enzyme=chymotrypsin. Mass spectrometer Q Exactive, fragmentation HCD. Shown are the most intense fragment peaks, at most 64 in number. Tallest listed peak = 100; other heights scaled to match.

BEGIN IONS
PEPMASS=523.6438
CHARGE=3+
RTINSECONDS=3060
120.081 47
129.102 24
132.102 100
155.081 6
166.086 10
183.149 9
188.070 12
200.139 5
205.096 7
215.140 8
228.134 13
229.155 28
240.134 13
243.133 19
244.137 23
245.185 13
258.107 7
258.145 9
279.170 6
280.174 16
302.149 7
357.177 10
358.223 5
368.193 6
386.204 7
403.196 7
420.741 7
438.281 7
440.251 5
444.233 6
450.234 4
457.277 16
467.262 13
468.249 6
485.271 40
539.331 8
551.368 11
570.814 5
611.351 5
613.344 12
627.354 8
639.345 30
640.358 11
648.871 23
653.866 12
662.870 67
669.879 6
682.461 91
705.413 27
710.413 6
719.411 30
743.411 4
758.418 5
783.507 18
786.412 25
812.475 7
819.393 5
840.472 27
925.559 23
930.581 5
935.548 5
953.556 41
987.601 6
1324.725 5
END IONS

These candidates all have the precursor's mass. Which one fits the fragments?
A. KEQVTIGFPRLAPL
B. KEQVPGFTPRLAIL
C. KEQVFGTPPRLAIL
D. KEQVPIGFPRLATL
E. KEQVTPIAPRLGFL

Selected: B, KEQVPGFTPRLAIL.

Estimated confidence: high, 99%
Peak assignments:
- y1, 132.102
- y2, 245.185
- y6, 682.461
- y7, 783.507
- y8, 930.581
- y9, 987.601
- b2, 258.145
- b3, 386.204
- b4, 485.271
- b6, 639.345
- b7, 786.412
- b8++, 444.233
- b10++, 570.814
- b11++, 627.354
- b12, 1324.725
- b12++, 662.870
- b13++, 719.411
- y8-NH3++, 457.277
- b2-H2O, 240.134
- b3-H2O, 368.193
- b4-H2O, 467.262
- b4-NH3, 468.249
- b12-H2O++, 653.866
- b13-H2O++, 710.413
- a6, 611.351
- a7, 758.418
- int(PG), 155.081
- int(QV-CO), 200.139
- int(GF), 205.096
- int(QV), 228.134
- int(EQ), 258.107
- int(PGF), 302.149
- int(EQV), 357.177
- int(PGFT), 403.196
- int(PRLA), 438.281
- int(PRLAI), 551.368
- immonium F, 120.081